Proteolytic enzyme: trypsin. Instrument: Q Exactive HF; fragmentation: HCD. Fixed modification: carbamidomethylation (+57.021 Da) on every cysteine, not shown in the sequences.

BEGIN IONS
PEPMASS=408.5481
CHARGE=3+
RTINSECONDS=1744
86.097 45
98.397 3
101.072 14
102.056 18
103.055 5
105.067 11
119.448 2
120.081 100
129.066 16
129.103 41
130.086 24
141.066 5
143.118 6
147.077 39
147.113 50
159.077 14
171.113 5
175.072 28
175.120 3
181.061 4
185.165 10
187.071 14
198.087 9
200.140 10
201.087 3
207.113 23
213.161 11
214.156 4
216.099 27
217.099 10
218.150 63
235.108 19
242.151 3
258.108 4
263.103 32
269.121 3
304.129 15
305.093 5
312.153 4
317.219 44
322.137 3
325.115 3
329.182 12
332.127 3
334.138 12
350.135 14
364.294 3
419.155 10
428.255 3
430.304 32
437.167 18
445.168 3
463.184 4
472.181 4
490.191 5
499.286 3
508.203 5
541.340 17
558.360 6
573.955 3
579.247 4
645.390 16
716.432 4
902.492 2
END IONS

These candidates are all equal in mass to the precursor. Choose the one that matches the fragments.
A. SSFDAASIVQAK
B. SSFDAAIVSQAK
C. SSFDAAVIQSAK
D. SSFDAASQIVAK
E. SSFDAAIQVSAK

Answer: D, SSFDAASQIVAK. Matched b and y fragment ions: 11 for A, 10 for B, 10 for C, 13 for D and 10 for E.

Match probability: 99%
Peak identities: L/I immonium = 86.097 | Q immonium = 101.072 | F immonium = 120.081 | y1-H2O = 129.103 | y1-NH3 = 130.086 | int. AS-H2O = 141.066 | int. VA-CO = 143.118 | a2 = 147.077 | y1 = 147.113 | int. AS = 159.077 | int. VA = 171.113 | b2 = 175.072 | int. IV-CO = 185.165 | int. DA = 187.071 | int. SQ-H2O = 198.087 | y2-H2O = 200.140 | int. SF-CO = 207.113 | int. IV = 213.161 | int. QI-CO = 214.156 | int. SQ = 216.099 | int. SF-H2O = 217.099 | y2 = 218.150 | int. SF = 235.108 | int. QI = 242.151 | int. DAA = 258.108 | int. FD = 263.103 | b3-H2O = 304.129 | y3 = 317.219 | b3 = 322.137 | int. SQI = 329.182 | int. SFD-H2O = 332.127 | int. FDA = 334.138 | int. SFD = 350.135 | b4-H2O = 419.155 | y4 = 430.304 | b4 = 437.167 | b5-H2O = 490.191 | b5 = 508.203 | y5-NH3 = 541.340 | y5 = 558.360 | b6 = 579.247 | y6 = 645.390 | y7 = 716.432 | y9 = 902.492